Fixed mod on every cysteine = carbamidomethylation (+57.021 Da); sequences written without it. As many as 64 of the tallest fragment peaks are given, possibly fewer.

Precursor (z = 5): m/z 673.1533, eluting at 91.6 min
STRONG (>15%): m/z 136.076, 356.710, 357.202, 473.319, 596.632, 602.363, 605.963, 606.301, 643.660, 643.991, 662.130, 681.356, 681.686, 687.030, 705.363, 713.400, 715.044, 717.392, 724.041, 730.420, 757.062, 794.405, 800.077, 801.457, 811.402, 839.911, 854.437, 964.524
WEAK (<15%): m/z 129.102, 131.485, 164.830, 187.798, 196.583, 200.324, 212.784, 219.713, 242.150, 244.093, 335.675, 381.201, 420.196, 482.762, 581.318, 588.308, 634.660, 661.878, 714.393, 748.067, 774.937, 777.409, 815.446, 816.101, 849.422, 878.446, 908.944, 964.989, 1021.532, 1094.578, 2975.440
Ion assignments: y_4 473.319 | y_5 +E 602.363 | y_6 +Q 730.420 | y_7 +A 801.457 | y_8 +Y 964.524 | y_8++ 482.762 | y_12++ 717.392 | b_10++ 588.308 | b_12++ +FS 705.363 | b_14++ +PD 811.402 | b_15++ +G 839.911 | b_16+++ +H 605.963 | b_17++ +L 964.989 | b_17+++ 643.660 | b_18++ +L 1021.532 | b_18+++ 681.356 | b_19+++ +Q 724.041 | b_20+++ +V 757.062 | b_21+++ +E 800.077 | b_22+++ +Y 854.437 | y_1-H2O 129.102 | y_6-NH3 713.400 | y_6-H2O++ 356.710 | y_6-NH3++ 357.202 | LQ internal 242.150 | imm(Y) 136.076 | b_16+++ isotope 606.301 | b_18+++ isotope 681.686
Candidates, best first:
1. [+42.0106]-SARYDRAITVFSPDGHLLQVEYAQEAVRK	99%
Modifications: acetylation on the N-terminus; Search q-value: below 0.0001; Protein's organism: Trichoplusia ni; Neutral mass: 3360.730 Da

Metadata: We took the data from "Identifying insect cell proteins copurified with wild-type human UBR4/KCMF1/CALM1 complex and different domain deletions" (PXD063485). Species of origin: Trichoplusia ni. Recorded for this sample: strain: High Five cells; material: purified recombinant human UBR4/KCMF1/CALM1 complex with copurified insect proteins; extract: HisTrap affinity and size-exclusion purification. Protease used: trypsin. These are HCD spectra acquired on Orbitrap Exploris 480.